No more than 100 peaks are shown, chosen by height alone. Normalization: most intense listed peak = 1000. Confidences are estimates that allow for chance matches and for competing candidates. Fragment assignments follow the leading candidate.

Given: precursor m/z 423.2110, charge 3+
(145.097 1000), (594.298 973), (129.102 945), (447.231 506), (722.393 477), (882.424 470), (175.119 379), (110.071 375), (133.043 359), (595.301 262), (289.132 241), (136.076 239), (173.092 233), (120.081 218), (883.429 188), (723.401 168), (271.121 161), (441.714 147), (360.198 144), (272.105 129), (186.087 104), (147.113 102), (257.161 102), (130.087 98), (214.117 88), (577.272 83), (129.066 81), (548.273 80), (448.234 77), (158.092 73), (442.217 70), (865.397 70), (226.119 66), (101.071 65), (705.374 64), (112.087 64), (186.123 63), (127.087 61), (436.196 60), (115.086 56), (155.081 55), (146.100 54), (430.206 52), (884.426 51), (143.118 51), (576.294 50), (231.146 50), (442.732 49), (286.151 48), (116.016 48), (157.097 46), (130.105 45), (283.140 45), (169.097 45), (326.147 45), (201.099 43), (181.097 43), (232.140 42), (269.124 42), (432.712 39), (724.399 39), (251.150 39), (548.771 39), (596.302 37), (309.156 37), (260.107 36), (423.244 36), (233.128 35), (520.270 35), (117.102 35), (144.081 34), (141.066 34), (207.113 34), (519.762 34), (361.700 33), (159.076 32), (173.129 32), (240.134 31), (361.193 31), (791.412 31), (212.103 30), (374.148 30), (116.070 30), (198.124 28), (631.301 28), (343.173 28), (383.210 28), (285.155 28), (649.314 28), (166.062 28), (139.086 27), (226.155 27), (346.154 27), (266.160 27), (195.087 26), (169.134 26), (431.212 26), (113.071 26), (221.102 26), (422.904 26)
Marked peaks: 175.119 y(1); 360.198 y(3); 447.231 y(4); 594.298 y(5); 722.393 y(6); 361.700 y(6)++; 882.424 y(7); 441.714 y(7)++; 519.762 y(9)++; 548.273 y(10)++; 173.092 b(2); 158.092 y(1)-NH3; 286.151 y(2)-NH3; 343.173 y(3)-NH3; 430.206 y(4)-NH3; 576.294 y(5)-H2O; 577.272 y(5)-NH3; 865.397 y(7)-NH3; 432.712 y(7)-H2O++; 155.081 b(2)-H2O; 212.103 b(3)-H2O; 269.124 b(4)-H2O; 145.097 a(2); 129.066 int(AG); 129.102 int(GV-CO); 157.097 int(GV); 186.087 int(GQ); 214.117 int(GGV); 260.107 int(VC[Carbamidomethyl]); 285.155 int(AGGV); 289.132 int(C[Carbamidomethyl]K); 374.148 int(GGVC[Carbamidomethyl]); 101.071 immonium Q; 112.087 immonium R-NH3; 120.081 immonium F; 133.043 immonium C(cam); 130.105 int(GV-CO) isotope; 146.100 a(2) isotope; 431.212 y(4)-NH3 isotope; 442.217 y(7)++ isotope; 448.234 y(4) isotope; 548.771 y(10)++ isotope; 595.301 y(5) isotope; 596.302 y(5) 2nd isotope; 723.401 y(6) isotope; 724.399 y(6) 2nd isotope; 883.429 y(7) isotope; 884.426 y(7) 2nd isotope
Leading candidate: TAGGVC[Carbamidomethyl]KFSGQR (0.99)
Bonds covered: 8 of 11
Stretches of unproven order: T1-A2, G4-V5, G10-Q11

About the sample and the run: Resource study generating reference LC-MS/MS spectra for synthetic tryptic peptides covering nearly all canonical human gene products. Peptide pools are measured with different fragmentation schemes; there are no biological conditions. Recorded for this sample: run type: standard. How were the ions fragmented? By HCD. No biological sample was used; the peptides were synthesised.